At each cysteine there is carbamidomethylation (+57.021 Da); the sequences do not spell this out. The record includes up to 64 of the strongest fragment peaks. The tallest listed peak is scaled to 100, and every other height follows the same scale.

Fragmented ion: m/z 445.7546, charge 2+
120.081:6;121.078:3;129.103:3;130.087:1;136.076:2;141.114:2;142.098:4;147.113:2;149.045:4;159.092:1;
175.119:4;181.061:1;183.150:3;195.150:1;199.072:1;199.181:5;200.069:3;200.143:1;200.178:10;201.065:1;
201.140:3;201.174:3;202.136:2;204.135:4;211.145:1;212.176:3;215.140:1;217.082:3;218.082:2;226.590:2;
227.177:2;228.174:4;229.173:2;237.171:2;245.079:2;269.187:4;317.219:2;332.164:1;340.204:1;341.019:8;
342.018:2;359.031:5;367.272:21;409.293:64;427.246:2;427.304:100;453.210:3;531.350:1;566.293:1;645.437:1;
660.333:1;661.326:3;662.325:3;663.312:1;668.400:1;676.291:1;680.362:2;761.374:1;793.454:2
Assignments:
- 147.113: y1 +K
- 204.135: y2 +G
- 317.219: y3 +L
- 680.362: y6 +EFS
- 793.454: y7 +L
- 211.145: b2 +PL
- 129.103: y1-H2O
- 130.087: y1-NH3
- 183.150: a2
- 120.081: F immonium
Candidates:
1. PLEFSLGK (65%)
Observed mass: 889.495 Da

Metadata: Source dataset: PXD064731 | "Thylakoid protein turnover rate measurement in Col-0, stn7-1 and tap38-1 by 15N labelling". Biological source: Arabidopsis thaliana. Recorded for this sample: strain: Col-0; genotype: wild type; treatment: 15N metabolic labelling. Protease: trypsin. Instrument: Orbitrap Exploris 240; fragmentation: HCD.